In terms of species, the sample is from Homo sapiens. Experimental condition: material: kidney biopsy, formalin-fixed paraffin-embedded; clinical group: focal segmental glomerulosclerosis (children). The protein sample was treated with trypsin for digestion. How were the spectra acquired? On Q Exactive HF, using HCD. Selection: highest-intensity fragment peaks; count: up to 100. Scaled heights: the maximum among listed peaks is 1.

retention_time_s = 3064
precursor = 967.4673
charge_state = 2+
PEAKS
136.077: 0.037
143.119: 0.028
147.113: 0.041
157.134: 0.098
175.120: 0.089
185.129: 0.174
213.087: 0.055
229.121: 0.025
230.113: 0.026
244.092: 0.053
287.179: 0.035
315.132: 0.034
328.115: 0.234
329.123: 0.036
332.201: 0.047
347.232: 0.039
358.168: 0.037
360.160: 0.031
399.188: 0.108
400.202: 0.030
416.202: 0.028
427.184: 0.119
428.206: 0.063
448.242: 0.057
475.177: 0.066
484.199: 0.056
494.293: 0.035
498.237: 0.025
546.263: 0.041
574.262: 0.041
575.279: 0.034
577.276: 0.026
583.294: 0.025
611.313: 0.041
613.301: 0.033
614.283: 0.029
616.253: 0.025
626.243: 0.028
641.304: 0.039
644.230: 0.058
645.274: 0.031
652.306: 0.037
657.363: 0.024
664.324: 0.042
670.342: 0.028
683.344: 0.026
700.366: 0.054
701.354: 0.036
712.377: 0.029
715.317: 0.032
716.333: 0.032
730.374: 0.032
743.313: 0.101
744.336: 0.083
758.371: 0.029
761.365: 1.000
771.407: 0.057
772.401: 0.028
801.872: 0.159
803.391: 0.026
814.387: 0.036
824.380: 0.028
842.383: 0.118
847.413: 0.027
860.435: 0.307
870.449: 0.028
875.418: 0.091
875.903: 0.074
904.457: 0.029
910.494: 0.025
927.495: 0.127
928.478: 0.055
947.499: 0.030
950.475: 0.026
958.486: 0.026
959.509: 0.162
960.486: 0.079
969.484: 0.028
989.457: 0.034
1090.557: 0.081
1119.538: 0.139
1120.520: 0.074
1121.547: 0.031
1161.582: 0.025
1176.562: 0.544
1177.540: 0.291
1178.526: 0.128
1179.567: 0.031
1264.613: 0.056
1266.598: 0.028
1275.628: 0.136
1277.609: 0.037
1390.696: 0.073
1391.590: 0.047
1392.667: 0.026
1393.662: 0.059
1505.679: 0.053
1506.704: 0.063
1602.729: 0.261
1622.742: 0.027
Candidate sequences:
  ALFPDDVGC[Carbamidomethyl]VVPSEC[Carbamidomethyl]LR: 99%
Modified residues: carbamidomethylation on C9 and carbamidomethylation on C15 | Matched intensity: 53% | Cleavages seen: 13 of 16 | Protein match: Sodium/mannose cotransporter SLC5A10 (SLC5A10, A0PJK1) | Organism: Homo sapiens | Residues the ladder does not order: A1-L2, C15-L16
Fragment ions: y1 at 175.120; y3 at 448.242; y4 at 577.276; y5 at 664.324; y6 at 761.365; y7 at 860.435; y8 at 959.509; y9 at 1119.538; y10 at 1176.562; y11 at 1275.628; y13 at 1505.679; y14 at 1602.729; y14++ at 801.872; y15++ at 875.418; b2 at 185.129; b3 at 332.201; b7 at 758.371; y6-NH3 at 744.336; b6-H2O at 641.304; a2 at 157.134; internal-PD at 213.087; internal-PDD at 328.115; internal-FPD at 360.160; internal-VGC[Carbamidomethyl]V at 416.202; internal-PDDV at 427.184